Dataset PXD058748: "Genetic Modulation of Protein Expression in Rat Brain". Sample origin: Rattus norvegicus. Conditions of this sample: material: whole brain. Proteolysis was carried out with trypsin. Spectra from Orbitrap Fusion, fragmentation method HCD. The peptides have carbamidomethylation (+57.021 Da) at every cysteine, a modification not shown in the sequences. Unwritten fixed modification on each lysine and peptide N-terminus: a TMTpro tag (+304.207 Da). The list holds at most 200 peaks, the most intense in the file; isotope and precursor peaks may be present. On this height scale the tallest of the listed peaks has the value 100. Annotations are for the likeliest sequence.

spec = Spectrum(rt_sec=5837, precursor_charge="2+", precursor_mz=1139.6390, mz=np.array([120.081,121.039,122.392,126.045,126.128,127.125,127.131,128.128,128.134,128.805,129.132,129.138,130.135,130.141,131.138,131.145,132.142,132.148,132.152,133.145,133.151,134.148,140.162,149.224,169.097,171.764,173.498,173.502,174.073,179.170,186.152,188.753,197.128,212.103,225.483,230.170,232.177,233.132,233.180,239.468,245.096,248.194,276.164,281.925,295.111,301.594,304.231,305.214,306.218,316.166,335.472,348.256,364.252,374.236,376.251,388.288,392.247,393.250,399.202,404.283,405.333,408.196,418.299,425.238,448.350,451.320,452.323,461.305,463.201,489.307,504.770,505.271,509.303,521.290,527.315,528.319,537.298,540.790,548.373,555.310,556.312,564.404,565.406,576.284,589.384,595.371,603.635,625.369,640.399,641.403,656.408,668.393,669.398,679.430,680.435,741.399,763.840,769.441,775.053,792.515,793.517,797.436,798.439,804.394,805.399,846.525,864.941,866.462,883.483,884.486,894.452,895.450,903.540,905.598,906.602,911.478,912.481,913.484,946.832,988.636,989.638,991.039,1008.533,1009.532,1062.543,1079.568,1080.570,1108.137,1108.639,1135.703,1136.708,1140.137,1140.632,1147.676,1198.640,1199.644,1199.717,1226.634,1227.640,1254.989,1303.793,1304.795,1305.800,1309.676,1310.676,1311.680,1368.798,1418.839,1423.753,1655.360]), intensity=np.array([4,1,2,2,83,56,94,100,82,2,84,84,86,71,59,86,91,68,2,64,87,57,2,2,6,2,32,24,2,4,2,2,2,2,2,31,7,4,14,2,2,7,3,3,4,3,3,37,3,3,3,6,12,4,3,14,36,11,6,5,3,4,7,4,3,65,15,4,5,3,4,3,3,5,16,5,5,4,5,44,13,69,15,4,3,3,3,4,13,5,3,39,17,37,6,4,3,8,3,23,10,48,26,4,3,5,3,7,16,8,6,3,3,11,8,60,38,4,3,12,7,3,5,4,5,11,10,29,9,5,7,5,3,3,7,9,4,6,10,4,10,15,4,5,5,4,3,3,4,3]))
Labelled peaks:
mz,ion
451.320,y1 +K
564.404,y2 +L
679.430,y3 +D
792.515,y4 +L
905.598,y5 +L
392.247,b1 +S
555.310,b2 +Y
668.393,b3 +L
797.436,b4 +E
911.478,b5 +N
1008.533,b6 +P
1079.568,b7 +A
1226.634,b8 +F
988.636,y6-CH4SO
1135.703,y7-CH4SO
1303.793,y9-CH4SO
537.298,b2-H2O
894.452,b5-NH3
1062.543,b7-NH3
1309.676,b9-CH4SO
364.252,a1
527.315,a2
640.399,a3
769.441,a4
883.483,a5
1198.640,a8
169.097,internal PA
212.103,internal NP
295.111,internal FM[+15.9949]
316.166,internal PAF
408.196,internal FM[+15.9949]L
463.201,internal PAFM[+15.9949]
576.284,internal PAFM[+15.9949]L
120.081,immonium F
305.214,tag ion
126.128,tag reporter
127.125,tag reporter
127.131,tag reporter
128.128,tag reporter
128.134,tag reporter
129.132,tag reporter
129.138,tag reporter
130.135,tag reporter
130.141,tag reporter
131.138,tag reporter
131.145,tag reporter
132.142,tag reporter
132.148,tag reporter
132.152,tag reporter
133.145,tag reporter
133.151,tag reporter
134.148,tag reporter
306.218,tag ion 13C
393.250,b1 13C
452.323,y1 13C
528.319,a2 13C
556.312,b2 13C
565.406,y2 13C
641.403,a3 13C
669.398,b3 13C
680.435,y3 13C
793.517,y4 13C
798.439,b4 13C
884.486,a5 13C
895.450,b5-NH3 13C
906.602,y5 13C
912.481,b5 13C
913.484,b5 13C2
989.638,y6-CH4SO 13C
1009.532,b6 13C
1080.570,b7 13C
1136.708,y7-CH4SO 13C
1199.644,a8 13C
1304.795,y9-CH4SO 13C
1305.800,y9-CH4SO 13C2
1310.676,b9-CH4SO 13C
1311.680,b9-CH4SO 13C2
Interpretation: SYLENPAFM[+15.9949]LLDLK
Probability correct: 0.99
Mods: oxidation on M9 | Chemical formula: C93[13C]14H170N18[15N]4O29S | Theoretical neutral mass: 2277.2576 Da | Error: +2.6 ppm | Matched intensity: 85% | Cleavages seen: 13 of 13 | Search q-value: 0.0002 | Source protein: Dihydrolipoamide acetyltransferase component of pyruvate dehydrogenase complex (Dbt, F7EMY8) | Taxon: Rattus norvegicus | Precursor neutral mass: 2277.263 Da | Order not shown by the fragments: none